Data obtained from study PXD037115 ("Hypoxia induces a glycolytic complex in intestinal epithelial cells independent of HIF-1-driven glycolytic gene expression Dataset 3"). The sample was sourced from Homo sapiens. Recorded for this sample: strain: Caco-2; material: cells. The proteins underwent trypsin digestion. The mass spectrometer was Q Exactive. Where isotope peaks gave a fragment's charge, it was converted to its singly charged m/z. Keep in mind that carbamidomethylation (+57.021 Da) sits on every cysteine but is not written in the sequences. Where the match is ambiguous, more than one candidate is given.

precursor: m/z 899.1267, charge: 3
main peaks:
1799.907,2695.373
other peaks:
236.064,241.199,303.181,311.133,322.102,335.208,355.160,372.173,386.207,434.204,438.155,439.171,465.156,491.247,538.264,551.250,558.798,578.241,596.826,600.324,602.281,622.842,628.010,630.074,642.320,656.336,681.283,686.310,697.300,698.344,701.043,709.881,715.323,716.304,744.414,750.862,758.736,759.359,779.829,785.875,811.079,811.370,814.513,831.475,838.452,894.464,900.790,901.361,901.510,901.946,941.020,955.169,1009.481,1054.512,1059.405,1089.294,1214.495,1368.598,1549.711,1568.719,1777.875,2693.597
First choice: unidentified
Observed mass: 2694.358 Da